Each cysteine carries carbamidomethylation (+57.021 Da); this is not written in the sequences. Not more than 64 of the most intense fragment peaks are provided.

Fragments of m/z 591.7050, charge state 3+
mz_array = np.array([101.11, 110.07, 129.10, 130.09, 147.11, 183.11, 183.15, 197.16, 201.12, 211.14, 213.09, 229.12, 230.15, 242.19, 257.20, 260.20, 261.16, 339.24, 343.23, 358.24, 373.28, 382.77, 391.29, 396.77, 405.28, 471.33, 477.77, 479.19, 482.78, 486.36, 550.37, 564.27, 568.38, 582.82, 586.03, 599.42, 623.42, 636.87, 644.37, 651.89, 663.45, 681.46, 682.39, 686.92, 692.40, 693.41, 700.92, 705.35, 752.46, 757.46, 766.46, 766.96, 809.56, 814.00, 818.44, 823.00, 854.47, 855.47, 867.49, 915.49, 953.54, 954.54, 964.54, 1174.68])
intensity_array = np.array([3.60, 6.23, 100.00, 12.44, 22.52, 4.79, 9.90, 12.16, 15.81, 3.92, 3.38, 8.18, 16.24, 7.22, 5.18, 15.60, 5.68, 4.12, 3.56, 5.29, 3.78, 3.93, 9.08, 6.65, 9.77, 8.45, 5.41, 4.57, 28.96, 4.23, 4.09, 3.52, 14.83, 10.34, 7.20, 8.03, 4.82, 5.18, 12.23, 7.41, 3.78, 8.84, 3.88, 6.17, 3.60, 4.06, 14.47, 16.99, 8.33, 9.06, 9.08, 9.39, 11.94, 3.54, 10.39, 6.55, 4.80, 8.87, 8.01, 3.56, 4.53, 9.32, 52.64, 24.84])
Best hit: KITKKPIPDEHLILK
Probability: 99%
Matched intensity: 75%
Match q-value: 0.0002
Species: Homo sapiens
Precursor neutral mass: 1772.093 Da
Order not shown by the fragments: P6-I7
Interpreted peaks: 147.11 (y1); 260.20 (y2); 373.28 (y3); 486.36 (y4); 623.42 (y5); 752.46 (y6); 867.49 (y7); 964.54 (y8); 482.78 (y8 2+); 1174.68 (y10); 651.89 (y11 2+); 766.46 (y13 2+); 823.00 (y14 2+); 242.19 (b2); 343.23 (b3); 471.33 (b4); 599.42 (b5); 809.56 (b7); 405.28 (b7 2+); 644.37 (b11 2+); 700.92 (b12 2+); 757.46 (b13 2+); 814.00 (b14 2+); 129.10 (y1-H2O); 130.09 (y1-NH3); 396.77 (b7-NH3 2+); 692.40 (b12-NH3 2+); 101.11 (a1); 586.03 (precursor-NH3 3+); 183.15 (internal-PI-CO); 211.14 (internal-PI); 213.09 (internal-PD); 230.15 (internal-TK); 257.20 (internal-KK); 339.24 (internal-KPI); 358.24 (internal-TKK); 479.19 (internal-PDEH); 705.35 (internal-PDEHLI); 110.07 (imm(H)); 766.96 (y13 2+ M+1)

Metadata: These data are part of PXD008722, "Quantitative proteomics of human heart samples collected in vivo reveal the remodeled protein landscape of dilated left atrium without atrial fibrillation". Source species: Homo sapiens. Conditions of this sample: material: right atrium biopsy; clinical group: mitral valve regurgitation; fraction: 11. The proteins underwent trypsin digestion. How were the spectra acquired? On Q Exactive, using HCD.